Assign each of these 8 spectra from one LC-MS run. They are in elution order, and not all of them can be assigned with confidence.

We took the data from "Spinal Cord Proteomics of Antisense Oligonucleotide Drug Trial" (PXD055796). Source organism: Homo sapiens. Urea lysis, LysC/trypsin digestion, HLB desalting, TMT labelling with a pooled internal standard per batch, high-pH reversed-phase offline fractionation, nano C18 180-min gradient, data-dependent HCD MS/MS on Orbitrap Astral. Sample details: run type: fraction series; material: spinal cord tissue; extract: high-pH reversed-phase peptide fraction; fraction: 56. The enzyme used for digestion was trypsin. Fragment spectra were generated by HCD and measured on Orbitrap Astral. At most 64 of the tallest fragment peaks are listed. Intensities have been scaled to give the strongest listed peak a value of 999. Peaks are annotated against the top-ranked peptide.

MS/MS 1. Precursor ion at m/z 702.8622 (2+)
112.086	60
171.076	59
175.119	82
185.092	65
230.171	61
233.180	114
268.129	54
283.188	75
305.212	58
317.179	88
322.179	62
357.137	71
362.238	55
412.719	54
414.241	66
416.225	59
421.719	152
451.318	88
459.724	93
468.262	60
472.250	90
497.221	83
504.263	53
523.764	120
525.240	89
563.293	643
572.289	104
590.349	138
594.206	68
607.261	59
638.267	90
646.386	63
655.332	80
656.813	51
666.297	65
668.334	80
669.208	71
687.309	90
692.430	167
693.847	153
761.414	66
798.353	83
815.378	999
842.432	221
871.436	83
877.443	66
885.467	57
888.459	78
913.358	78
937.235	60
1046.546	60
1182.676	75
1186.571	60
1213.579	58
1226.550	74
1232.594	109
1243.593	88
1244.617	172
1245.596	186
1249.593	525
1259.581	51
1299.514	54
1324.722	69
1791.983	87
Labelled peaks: 175.119 (y1) | 416.225 (y4) | 563.293 (y5) | 815.378 (y7) | 362.238 (b1) | 590.349 (b3) | 842.432 (b5) | 421.719 (b5 2+) | 523.764 (b7 2+) | 572.289 (b8 2+) | 798.353 (y7-NH3) | 412.719 (b5-H2O 2+) | 112.086 (imm. R-NH3) | 305.212 (tag ion)
Proposed peptides:
* [+304.2071]-GLDHDFGPSR (confidence 99%)
Calculated monoisotopic mass: 1403.7118 Da; Explained intensity: 39%; Bonds covered: 7 of 9

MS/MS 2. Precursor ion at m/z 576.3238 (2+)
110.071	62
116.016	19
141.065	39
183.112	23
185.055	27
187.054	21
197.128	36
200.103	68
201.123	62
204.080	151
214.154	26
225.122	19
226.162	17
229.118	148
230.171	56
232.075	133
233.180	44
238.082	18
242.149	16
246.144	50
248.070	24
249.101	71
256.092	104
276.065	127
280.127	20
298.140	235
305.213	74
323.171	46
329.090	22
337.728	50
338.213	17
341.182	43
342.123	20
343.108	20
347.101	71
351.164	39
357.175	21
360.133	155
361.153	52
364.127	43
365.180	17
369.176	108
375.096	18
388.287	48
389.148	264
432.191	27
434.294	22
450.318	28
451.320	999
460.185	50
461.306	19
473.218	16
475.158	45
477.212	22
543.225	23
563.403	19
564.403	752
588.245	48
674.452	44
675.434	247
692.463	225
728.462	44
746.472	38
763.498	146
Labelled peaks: 451.320 (y1) | 564.403 (y2) | 357.175 (b4) | 588.245 (b6) | 434.294 (y1-NH3) | 242.149 (a3) | 432.191 (int SAC[+57.0215]I) | 305.213 (tag ion)
Proposed peptides:
* [+42.0106]-AGVSAC[+57.0215]IK[+304.2071] (confidence 90%)
Calculated monoisotopic mass: 1150.6341 Da; Explained intensity: 35%; Bonds covered: 3 of 7

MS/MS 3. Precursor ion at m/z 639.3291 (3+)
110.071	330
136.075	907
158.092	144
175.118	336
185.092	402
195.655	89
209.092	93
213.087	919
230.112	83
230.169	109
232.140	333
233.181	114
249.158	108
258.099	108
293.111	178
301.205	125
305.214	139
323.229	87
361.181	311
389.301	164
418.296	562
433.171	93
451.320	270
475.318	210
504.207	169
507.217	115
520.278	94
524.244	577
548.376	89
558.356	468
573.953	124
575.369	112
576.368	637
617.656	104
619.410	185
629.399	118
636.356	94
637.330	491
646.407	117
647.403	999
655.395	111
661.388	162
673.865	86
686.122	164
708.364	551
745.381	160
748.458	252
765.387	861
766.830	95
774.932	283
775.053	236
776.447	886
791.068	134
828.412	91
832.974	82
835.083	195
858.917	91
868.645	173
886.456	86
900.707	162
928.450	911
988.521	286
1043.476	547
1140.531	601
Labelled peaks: 175.118 (y1) | 232.140 (y2) | 361.181 (y3) | 524.244 (y4) | 637.330 (y5) | 708.364 (y6) | 765.387 (y7) | 928.450 (y8) | 1043.476 (y9) | 1140.531 (y10) | 418.296 (b1) | 475.318 (b2) | 576.368 (b3) | 647.403 (b4) | 776.447 (b5) | 988.521 (b7) | 158.092 (y1-NH3) | 507.217 (y4-NH3) | 558.356 (b3-H2O) | 629.399 (b4-H2O) | 548.376 (a3) | 619.410 (a4) | 185.092 (int PD-CO) | 213.087 (int PD) | 230.112 (int GTA) | 293.111 (int YE) | 433.171 (int PDYG) | 504.207 (int PDYGA) | 136.075 (imm. Y) | 305.214 (tag ion)
Proposed peptides:
* [+304.2071]-IGTAEPDYGALYEGR (confidence 99%)
Calculated monoisotopic mass: 1914.9648 Da; Explained intensity: 73%; Bonds covered: 14 of 14

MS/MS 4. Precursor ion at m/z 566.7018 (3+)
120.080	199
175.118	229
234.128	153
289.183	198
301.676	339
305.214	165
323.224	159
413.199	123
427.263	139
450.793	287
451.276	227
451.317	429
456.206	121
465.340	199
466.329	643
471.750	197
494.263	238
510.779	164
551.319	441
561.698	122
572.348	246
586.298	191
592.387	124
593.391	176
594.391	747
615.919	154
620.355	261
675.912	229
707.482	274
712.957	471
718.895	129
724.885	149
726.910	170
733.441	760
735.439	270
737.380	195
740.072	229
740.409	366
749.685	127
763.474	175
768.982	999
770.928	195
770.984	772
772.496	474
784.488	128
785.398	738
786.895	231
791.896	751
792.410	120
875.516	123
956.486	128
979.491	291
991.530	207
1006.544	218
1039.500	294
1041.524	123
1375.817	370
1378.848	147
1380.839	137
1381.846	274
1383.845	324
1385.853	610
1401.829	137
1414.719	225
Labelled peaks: 175.118 (y1) | 572.348 (y6) | 615.919 (y9 2+) | 450.793 (b2 2+) | 592.387 (b5 2+) | 712.957 (b8 2+) | 305.214 (tag ion)
Proposed peptides:
* [+304.2071]-YK[+304.2071]LLGGLAVR (confidence 90%)
Calculated monoisotopic mass: 1697.0849 Da; Explained intensity: 9%; Bonds covered: 6 of 9

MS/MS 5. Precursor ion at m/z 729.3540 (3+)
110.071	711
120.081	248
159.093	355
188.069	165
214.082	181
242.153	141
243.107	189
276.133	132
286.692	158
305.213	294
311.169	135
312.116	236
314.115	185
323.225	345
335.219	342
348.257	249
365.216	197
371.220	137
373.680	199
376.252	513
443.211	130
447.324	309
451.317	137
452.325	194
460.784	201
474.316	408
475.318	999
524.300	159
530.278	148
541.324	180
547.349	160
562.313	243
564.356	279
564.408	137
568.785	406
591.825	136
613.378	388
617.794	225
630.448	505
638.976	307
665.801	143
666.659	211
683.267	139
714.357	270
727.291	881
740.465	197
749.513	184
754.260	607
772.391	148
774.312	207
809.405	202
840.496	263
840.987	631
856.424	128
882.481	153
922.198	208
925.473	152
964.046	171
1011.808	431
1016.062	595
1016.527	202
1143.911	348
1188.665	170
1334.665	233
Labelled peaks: 376.252 (b1) | 475.318 (b2) | 740.465 (b5) | 348.257 (a1) | 447.324 (a2) | 159.093 (imm. W) | 305.213 (tag ion)
Proposed peptides:
* [+304.2071]-AVPPAVPTDDGWDNQNW (confidence 60%)

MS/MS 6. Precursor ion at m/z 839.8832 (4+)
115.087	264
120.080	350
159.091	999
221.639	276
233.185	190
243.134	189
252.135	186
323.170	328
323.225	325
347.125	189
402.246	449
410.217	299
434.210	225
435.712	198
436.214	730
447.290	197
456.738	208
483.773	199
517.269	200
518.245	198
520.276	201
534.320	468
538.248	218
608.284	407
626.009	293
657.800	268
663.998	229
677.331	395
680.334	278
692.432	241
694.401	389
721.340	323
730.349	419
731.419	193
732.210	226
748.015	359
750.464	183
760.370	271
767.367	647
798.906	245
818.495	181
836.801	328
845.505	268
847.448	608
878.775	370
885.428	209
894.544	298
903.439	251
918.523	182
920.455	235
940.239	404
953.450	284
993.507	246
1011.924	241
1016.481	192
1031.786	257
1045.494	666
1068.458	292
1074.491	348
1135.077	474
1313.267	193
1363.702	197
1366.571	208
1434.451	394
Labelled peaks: 402.246 (y3) | 517.269 (y4) | 680.334 (y5) | 767.367 (y6) | 953.450 (y7) | 1068.458 (y17 2+) | 447.290 (b2) | 534.320 (b3) | 847.448 (b6) | 252.135 (int PPG) | 159.091 (imm. W)
Proposed peptides:
* [+304.2071]-AASPSELTC[+57.0215]PPGWEWEDDAWSYDINR (confidence 90%)
Calculated monoisotopic mass: 3355.5053 Da; Explained intensity: 23%; Bonds covered: 9 of 25

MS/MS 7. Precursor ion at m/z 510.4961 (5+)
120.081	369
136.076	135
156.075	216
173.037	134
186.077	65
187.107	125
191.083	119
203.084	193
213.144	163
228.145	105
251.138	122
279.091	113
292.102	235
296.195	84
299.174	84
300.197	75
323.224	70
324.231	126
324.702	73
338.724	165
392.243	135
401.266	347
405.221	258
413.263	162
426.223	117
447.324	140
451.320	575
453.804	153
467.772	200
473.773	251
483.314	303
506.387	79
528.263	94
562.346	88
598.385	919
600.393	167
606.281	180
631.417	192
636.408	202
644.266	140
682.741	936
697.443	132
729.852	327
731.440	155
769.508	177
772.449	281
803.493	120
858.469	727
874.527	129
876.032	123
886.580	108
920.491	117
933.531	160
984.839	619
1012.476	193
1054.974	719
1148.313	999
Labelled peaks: 451.320 (y1) | 598.385 (y2) | 874.527 (y4) | 392.243 (b1) | 562.346 (b3) | 803.493 (b5) | 120.081 (imm. F) | 136.076 (imm. Y)
Proposed peptides:
* [+304.2071]-SLGLQMPVVVQSMYIFK[+304.2071] (confidence 90%)
Calculated monoisotopic mass: 2547.4454 Da; Explained intensity: 18%; Bonds covered: 6 of 16

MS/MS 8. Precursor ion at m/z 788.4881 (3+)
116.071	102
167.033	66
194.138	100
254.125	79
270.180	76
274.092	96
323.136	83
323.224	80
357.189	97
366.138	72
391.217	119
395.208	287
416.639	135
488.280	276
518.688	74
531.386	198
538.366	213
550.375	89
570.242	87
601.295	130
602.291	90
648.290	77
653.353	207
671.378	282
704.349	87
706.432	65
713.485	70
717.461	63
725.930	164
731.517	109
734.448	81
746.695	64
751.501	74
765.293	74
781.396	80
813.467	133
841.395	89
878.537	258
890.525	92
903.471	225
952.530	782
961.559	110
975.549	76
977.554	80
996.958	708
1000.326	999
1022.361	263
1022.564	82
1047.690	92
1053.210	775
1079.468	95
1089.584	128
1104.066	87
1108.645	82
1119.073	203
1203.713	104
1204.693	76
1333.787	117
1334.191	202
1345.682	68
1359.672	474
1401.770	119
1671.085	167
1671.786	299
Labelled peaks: 1047.690 (y7) | 531.386 (b2) | 878.537 (b5) | 1203.713 (b8) | 734.448 (y11-H2O 2+) | 713.485 (b4-H2O) | 975.549 (b6-H2O)
Proposed peptides:
* [+304.2071]-LLSLM[+15.9949]DPLLPLSVLSK[+304.2071] (confidence 90%)
Calculated monoisotopic mass: 2362.4406 Da; Explained intensity: 8%; Bonds covered: 4 of 15